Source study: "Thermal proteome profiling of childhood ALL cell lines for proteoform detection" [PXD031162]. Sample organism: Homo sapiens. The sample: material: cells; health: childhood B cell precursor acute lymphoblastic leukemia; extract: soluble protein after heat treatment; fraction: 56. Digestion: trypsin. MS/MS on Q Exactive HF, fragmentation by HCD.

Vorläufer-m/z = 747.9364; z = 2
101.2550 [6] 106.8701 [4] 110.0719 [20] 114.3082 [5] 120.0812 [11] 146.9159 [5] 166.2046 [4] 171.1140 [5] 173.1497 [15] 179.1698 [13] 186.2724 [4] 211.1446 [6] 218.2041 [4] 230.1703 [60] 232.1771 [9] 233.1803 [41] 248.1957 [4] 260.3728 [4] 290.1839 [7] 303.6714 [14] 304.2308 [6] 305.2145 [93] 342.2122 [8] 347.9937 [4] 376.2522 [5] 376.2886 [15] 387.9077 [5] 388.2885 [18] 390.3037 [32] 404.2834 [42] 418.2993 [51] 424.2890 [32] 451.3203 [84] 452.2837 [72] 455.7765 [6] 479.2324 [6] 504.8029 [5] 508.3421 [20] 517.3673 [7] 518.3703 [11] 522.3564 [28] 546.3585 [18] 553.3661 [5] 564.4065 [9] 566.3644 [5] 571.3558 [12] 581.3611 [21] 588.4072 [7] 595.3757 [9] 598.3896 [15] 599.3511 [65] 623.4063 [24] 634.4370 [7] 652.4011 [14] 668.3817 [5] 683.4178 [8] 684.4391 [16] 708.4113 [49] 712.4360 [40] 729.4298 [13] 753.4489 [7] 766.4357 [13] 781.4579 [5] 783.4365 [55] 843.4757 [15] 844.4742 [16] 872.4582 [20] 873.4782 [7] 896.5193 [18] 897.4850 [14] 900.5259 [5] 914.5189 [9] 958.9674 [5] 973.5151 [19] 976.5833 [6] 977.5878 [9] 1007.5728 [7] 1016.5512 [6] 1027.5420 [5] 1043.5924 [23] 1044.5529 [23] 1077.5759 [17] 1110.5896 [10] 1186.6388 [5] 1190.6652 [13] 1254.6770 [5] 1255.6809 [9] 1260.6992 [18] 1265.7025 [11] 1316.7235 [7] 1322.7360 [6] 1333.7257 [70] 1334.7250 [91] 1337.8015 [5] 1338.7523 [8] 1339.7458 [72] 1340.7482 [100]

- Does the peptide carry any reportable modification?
  Yes. Modification entry: a TMTpro tag on the N-terminus and a TMTpro tag on K7.

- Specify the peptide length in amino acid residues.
  A total of 7 residues.

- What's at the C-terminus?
  Lysine [K].

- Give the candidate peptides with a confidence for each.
  1. [TMTpro]-IYANMFK[TMTpro], 0.99

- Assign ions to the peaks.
  305.2145 (cleaved tag); 451.3203 (y1); 418.2993 (b1); 390.3037 (a1); 1044.5529 (b6); 581.3611 (b2); 1077.5759 (y6); 843.4757 (y4); 598.3896 (y2); 652.4011 (b3); 897.4850 (b5); 729.4298 (y3); 120.0812 (imm F); 914.5189 (y5); 1016.5512 (a6); 553.3661 (a2)

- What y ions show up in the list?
  y1, y2, y3, y4, y5 and y6.

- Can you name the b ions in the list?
  b1, b2, b3, b5 and b6.

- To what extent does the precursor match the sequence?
  The m/z calculates to 747.9354, so the error is +1.4 ppm.

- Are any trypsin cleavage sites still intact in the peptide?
  Missed cleavages: none.